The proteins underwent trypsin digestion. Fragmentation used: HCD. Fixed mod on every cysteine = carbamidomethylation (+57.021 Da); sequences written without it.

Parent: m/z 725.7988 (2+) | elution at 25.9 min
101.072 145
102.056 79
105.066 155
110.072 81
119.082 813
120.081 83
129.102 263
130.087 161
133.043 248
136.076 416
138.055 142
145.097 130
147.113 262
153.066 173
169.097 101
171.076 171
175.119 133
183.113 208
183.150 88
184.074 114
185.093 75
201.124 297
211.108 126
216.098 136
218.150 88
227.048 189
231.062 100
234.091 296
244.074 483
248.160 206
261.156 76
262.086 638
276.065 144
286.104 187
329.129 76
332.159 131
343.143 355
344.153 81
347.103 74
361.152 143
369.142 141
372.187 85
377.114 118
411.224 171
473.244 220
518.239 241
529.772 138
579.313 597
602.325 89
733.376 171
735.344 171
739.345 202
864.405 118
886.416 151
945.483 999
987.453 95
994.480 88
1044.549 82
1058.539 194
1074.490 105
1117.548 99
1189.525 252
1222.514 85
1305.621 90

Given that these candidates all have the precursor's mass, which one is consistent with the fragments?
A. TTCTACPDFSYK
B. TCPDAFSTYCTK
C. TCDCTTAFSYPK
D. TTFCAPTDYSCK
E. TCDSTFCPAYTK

TCDSTFCPAYTK, listed as E. Matched b and y ions: 1 for A, 4 for B, 5 for C, 1 for D and 11 for E.

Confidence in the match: 90%
Assignments: 147.113: y1 | 248.160: y2 | 411.224: y3 | 579.313: y5 | 739.345: y6 | 886.416: y7 | 987.453: y8 | 1074.490: y9 | 1189.525: y10 | 262.086: b2 | 377.114: b3 | 129.102: y1-H2O | 130.087: y1-NH3 | 244.074: b2-H2O | 234.091: a2 | 329.129: internal CPA | 332.159: internal PAY | 120.081: Imm-F | 133.043: Imm-C(cam) | 136.076: Imm-Y